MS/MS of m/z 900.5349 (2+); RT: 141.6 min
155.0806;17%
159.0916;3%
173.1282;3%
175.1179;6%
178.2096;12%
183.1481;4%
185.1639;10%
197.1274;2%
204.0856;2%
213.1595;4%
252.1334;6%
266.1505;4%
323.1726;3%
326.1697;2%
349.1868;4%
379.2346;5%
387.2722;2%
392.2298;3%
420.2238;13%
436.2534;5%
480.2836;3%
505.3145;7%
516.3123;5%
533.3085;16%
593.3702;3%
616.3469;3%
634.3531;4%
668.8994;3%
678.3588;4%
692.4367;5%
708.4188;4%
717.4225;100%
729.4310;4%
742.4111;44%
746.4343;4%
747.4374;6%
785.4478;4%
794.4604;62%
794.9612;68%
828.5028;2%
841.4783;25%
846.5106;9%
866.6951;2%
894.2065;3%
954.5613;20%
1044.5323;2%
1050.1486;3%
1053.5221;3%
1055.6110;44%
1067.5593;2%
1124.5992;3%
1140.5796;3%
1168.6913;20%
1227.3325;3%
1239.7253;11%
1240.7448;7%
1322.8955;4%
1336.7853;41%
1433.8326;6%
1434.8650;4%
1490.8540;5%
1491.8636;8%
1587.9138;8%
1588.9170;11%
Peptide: VIPGPPALTLVPEELVR
Certainty: confident, 99%
Could also be: nothing close
Mods: none
Chemical formula: C84H142N20O23
Theoretical neutral mass: 1799.0557 Da
Explained intensity: 85%
Backbone bonds with an ion: 13 of 16
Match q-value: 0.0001
Order taken from the database: V1-I2, P12-E13, L15-V16
Annotation: {"175.12": "y1", "387.27": "y3", "516.31": "y4", "742.41": "y6", "841.48": "y7", "954.56": "y8", "1055.61": "y9", "1168.69": "y10", "1239.73": "y11", "1336.79": "y12", "668.90": "y12^2", "1433.83": "y13", "717.42": "y13^2", "1490.85": "y14", "1587.91": "y15", "794.46": "y15^2", "213.16": "b2", "846.51": "b9", "708.42": "y13-H2O^2", "785.45": "y15-H2O^2", "828.50": "b9-H2O", "185.16": "a2", "155.08": "internal PG", "197.13": "internal VP", "252.13": "internal PGP", "266.15": "internal PPA", "323.17": "internal GPPA", "326.17": "internal VPE", "349.19": "internal PGPP", "379.23": "internal PPAL", "420.22": "internal PGPPA", "480.28": "internal PPALT", "533.31": "internal PGPPAL", "593.37": "internal PPALTL", "794.96": "y15^2+i", "1491.86": "y14+i", "1588.92": "y15+i"}

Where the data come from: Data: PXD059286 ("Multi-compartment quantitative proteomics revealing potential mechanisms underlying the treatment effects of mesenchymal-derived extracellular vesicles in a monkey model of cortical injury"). The sample analysed here came from Macaca mulatta. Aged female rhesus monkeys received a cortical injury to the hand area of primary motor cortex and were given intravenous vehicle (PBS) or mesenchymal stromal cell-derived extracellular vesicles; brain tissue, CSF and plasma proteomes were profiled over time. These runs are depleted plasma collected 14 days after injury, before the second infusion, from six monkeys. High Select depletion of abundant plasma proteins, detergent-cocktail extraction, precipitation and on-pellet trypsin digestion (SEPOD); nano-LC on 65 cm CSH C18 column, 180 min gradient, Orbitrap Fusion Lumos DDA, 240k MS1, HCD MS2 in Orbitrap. The digesting enzyme was trypsin. Fragmentation: HCD; instrument: Orbitrap Fusion Lumos.